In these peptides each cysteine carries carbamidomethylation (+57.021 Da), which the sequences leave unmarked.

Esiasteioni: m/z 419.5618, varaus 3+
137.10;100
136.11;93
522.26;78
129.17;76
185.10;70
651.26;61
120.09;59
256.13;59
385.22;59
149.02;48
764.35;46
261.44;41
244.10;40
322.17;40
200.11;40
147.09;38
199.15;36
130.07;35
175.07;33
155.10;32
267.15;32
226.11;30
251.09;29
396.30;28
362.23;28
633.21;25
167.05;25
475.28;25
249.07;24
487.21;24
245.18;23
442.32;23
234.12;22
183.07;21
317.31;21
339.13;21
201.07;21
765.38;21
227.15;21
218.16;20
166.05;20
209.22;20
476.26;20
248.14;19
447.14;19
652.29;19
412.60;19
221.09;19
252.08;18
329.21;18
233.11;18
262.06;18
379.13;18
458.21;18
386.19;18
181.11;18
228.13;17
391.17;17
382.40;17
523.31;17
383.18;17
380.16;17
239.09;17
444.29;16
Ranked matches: {"K(+8)ENLLEHEAR(+10)": "99%"}
Modified residues: a heavy SILAC label on K1 and a heavy SILAC label on R10
Molecular formula: C40[13C]12H87N11[15N]6O18
Calculated monoisotopic mass: 1255.6640 Da
Explained intensity: 28%
Bonds covered: 6 of 9
Neutral mass: 1255.664 Da
Residues the ladder does not order: K1-L4
Peaks accounted for: 167.05 [y(1)-H2O+], 185.10 [y(1)+], 239.09 [y(2)-NH3+], 248.14 [b(2)-H2O+], 249.07 [b(2)-NH3+], 256.13 [y(2)+], 385.22 [y(3)+], 386.19 [y(3)+ 13C], 475.28 [b(4)-H2O+], 522.26 [y(4)+], 523.31 [y(4)+ 13C], 651.26 [y(5)+], 652.29 [y(5)+ 13C], 764.35 [y(6)+], 765.38 [y(6)+ 13C]

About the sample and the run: The sample comes from Homo sapiens. The mass spectrometer was Orbitrap Fusion. Fragment masses are of low resolution, good to about 0.5 m/z.